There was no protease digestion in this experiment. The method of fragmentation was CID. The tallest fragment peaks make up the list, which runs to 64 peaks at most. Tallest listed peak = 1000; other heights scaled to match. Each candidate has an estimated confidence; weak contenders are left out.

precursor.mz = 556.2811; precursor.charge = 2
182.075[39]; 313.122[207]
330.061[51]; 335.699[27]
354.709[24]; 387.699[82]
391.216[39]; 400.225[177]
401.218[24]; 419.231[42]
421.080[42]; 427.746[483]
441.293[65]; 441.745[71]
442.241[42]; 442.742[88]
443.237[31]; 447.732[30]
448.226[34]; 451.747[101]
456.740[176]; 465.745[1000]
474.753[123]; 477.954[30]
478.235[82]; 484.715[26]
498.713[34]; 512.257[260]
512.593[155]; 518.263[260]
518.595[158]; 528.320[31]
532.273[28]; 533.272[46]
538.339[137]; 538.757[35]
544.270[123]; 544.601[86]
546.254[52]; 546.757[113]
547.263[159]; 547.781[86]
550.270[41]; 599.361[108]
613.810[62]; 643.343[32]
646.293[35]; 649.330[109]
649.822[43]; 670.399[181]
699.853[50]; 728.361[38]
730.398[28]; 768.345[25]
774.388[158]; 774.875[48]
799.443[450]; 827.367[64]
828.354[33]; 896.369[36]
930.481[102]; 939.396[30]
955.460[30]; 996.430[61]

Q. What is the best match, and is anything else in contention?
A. GVKRSAAEMY
Probability correct: 99%
Competing matches: none

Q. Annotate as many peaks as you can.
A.
  313.122 y2
  827.367 y7
  955.460 y8
  478.235 y8++
  441.293 b4
  528.320 b5
  599.361 b6
  670.399 b7
  335.699 b7++
  799.443 b8
  400.225 b8++
  930.481 b9
  465.745 b9++
  391.216 b8-H2O++
  456.740 b9-H2O++

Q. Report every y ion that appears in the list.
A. y2, y7 and y8.

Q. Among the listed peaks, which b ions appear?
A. b4, b5, b6, b7, b8 and b9.

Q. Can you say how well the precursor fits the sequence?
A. Calculation gives m/z 556.2819, hence an error of -1.4 ppm.

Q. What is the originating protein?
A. Heterogeneous nuclear ribonucleoprotein C-like 1 (HNRNPCL1, O60812), residues 96 to 105; number of other genes with the same peptide: 3.